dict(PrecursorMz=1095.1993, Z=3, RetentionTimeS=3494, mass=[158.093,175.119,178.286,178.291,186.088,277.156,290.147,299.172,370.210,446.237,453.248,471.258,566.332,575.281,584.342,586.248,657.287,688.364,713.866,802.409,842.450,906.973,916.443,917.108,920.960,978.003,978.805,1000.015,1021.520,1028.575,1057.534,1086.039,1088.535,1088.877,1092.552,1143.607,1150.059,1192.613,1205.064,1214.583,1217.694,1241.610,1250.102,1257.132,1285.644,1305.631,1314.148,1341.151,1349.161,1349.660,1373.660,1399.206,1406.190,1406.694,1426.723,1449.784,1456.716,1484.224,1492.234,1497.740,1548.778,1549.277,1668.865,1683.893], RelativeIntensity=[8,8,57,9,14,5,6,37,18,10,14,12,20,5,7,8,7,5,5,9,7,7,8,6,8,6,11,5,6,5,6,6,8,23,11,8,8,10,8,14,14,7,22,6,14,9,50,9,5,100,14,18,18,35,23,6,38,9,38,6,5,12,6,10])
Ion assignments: nothing assigned
Candidate: unassigned

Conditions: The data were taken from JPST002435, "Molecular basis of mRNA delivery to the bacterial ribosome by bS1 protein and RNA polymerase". Sample from Escherichia coli. Sample details: fraction: peptide SEC fraction 6. The digestion used trypsin. Acquisition: HCD on Orbitrap Fusion Lumos.